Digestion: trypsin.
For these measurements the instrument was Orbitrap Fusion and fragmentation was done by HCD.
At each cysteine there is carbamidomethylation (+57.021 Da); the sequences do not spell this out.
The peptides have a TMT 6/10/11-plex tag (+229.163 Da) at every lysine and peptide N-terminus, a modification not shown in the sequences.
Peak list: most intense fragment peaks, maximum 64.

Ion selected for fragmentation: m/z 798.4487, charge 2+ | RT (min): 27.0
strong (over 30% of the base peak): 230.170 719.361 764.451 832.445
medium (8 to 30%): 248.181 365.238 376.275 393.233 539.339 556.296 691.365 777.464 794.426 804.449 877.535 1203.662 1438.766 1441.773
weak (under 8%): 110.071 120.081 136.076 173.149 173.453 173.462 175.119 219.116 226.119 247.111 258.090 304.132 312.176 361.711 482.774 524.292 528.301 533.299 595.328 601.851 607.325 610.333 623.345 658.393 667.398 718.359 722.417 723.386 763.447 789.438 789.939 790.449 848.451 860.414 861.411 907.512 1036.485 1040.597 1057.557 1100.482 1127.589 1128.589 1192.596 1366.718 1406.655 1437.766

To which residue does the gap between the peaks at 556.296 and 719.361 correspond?
The residue mass of tyrosine (Y) is 163.063, which matches the gap of 163.065.

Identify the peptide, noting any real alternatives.
YYYIPQYK
Estimated probability: 99%

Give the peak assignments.
136.076 = imm(Y), 226.119 = int(PQ), 230.170 = cleaved tag, 365.238 = a1, 376.275 = y1, 393.233 = b1, 528.301 = a2, 539.339 = y2, 556.296 = b2, 667.398 = y3, 691.365 = a3, 719.361 = b3, 764.451 = y4, 789.438 = parent-18^2, 789.939 = parent-17^2, 804.449 = a4, 832.445 = b4, 877.535 = y5, 1040.597 = y6, 1057.557 = b6, 1203.662 = y7

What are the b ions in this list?
b1, b2, b3, b4 and b6.

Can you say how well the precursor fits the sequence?
Theoretical m/z = 798.4473, thus error = +1.7 ppm.